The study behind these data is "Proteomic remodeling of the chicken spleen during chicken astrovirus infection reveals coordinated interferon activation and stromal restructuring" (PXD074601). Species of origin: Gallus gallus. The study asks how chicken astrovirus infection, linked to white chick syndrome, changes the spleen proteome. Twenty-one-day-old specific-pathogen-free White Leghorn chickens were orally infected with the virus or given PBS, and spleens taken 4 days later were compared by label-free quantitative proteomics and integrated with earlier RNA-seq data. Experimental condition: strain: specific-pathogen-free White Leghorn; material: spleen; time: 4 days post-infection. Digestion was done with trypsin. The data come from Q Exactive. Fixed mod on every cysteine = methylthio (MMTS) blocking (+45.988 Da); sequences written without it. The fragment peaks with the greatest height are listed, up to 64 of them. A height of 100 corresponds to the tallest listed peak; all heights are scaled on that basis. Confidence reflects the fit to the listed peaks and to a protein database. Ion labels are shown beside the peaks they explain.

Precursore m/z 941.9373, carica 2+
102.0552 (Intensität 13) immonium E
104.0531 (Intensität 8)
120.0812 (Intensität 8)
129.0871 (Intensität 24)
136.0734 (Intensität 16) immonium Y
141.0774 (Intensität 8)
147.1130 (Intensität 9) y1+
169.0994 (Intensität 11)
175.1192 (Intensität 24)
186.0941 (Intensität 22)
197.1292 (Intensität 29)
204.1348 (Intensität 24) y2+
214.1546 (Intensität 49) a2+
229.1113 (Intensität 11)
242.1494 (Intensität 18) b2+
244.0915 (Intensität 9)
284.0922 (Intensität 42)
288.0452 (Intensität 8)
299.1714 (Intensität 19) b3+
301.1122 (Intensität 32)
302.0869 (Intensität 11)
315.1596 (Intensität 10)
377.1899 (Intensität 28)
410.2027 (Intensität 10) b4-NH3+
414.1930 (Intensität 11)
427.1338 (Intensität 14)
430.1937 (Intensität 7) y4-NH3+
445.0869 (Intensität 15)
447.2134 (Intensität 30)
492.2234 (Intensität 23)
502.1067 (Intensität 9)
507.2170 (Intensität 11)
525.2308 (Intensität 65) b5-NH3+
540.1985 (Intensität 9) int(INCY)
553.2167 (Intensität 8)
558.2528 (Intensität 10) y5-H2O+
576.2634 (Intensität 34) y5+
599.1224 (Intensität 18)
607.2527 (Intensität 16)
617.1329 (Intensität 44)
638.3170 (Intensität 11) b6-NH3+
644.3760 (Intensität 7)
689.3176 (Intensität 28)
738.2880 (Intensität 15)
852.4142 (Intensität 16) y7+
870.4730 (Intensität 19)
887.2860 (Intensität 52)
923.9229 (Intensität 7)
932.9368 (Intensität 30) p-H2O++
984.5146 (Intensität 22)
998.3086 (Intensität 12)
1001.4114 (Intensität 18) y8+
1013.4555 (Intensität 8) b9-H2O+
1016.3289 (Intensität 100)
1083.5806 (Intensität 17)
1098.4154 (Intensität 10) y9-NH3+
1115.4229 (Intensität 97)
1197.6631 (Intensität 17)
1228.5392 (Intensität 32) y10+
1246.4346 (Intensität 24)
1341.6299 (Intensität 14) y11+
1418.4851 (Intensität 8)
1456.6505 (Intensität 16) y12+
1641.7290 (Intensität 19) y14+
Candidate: QLGQDLINCYIENEGK, 0.99
PTMs: only the fixed ones; Chemical formula: C79H127N21O28S2; Precursor error: -0.0 ppm; Share of listed intensity explained: 33%; Precursor neutral mass: 1881.860 Da